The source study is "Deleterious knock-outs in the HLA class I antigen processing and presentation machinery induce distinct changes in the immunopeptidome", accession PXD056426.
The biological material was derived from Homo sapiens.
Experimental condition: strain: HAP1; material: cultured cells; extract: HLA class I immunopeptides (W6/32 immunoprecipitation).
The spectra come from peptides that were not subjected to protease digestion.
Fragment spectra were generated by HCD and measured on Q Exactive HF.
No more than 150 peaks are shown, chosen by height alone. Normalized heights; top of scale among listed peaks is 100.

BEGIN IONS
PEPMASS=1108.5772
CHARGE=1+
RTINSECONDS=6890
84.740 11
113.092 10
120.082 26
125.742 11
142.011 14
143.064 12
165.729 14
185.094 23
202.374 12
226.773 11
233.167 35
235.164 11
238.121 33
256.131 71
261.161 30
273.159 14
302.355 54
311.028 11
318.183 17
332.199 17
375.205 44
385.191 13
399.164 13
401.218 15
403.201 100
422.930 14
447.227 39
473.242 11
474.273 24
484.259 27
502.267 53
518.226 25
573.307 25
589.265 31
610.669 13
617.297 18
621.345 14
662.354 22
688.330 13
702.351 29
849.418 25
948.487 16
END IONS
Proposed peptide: FLADPSAFVAA - confident
Modified residues: none
Chemical formula: C53H77N11O15
Monoisotopic mass: 1107.5601 Da
Backbone bonds with an ion: 6 of 10
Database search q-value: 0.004
Precursor neutral mass: 1107.570 Da
Residues the ladder does not order: F1-L2, P5-A7
Peak labels:
120.082 imm(F)
233.167 a2
238.121 internal-PSA-H2O
256.131 internal-PSA
261.161 b2
318.183 internal-AFV
332.199 b3
403.201 internal-PSAF
447.227 b4
502.267 internal-PSAFV
573.307 internal-PSAFVA
662.354 y7
702.351 b7
849.418 b8
948.487 b9